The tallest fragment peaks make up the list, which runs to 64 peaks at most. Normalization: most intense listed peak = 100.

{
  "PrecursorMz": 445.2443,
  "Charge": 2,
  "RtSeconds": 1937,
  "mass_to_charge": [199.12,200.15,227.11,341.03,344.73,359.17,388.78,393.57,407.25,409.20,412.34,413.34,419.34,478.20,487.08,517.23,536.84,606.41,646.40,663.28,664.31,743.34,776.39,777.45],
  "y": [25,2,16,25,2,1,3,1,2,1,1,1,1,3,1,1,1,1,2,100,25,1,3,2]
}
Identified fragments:
- 478.20: y(4)
- 663.28: y(6) +GQ
- 776.39: y(7) +I
- 388.78: y(7)++
- 227.11: b(2) +LI
- 743.34: b(7)
- 199.12: a(2)
- 664.31: y(6) 13C
Top candidate: LIGQAMEK
How sure: firm
Alternative assignments: nothing close
Formula: C38H68N10O12S; Calculated monoisotopic mass: 888.4739 Da; Cleavages seen: 4 of 7; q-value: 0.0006; Measured neutral mass: 888.474 Da; Stretches of unproven order: G3-Q4, A5-E7

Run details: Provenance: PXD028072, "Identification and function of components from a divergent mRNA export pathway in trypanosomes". The sample was prepared from Trypanosoma cruzi Dm28c. Conditions of this sample: strain: Dm28c; treatment: pull-down bait TcSub2. Digestion protease: trypsin. Run on LTQ Orbitrap XL ETD. Fragment m/z values are accurate only to about 0.5.